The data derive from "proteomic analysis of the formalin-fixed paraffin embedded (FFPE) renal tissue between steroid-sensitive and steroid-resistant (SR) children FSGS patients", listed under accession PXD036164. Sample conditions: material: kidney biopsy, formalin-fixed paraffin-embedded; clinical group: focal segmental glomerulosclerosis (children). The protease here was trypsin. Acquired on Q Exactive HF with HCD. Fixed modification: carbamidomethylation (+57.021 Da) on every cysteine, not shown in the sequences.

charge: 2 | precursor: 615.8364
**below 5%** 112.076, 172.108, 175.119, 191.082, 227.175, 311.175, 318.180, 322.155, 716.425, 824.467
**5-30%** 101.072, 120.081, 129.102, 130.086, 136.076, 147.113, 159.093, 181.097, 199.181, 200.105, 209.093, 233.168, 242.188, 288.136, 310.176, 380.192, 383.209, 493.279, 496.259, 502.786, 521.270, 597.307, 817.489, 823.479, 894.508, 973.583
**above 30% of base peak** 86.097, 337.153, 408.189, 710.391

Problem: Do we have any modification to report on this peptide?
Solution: Yes. What should be reported: cyclisation to pyroglutamate on the N-terminus.

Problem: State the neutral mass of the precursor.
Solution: (m/z − 1.00728) × 2 = 1229.658 Da.

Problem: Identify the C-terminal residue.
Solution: Lysine, symbol K.

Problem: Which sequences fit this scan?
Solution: [Gln->pyro-Glu]-QPQAIITWYK
Certainty: near certain

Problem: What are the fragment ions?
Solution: {"147.113": "y1", "310.176": "y2", "496.259": "y3", "597.307": "y4", "710.391": "y5", "823.479": "y6", "894.508": "y7", "209.093": "b2", "337.153": "b3", "408.189": "b4", "521.270": "b5", "129.102": "y1-18", "130.086": "y1-17", "502.786": "y8-18^2+", "191.082": "b2-18", "181.097": "a2", "380.192": "a4", "493.279": "a5", "172.108": "QA-28 internal", "199.181": "II-28 internal", "200.105": "QA internal", "227.175": "II internal", "288.136": "TW internal", "86.097": "immonium L/I", "101.072": "immonium Q", "136.076": "immonium Y", "159.093": "immonium W"}

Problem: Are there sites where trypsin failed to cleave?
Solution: No missed sites.

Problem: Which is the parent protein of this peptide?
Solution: Basement membrane-specific heparan sulfate proteoglycan core protein (HSPG2, P98160), residues 2656 to 2665.

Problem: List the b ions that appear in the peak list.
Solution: b2, b3, b4 and b5.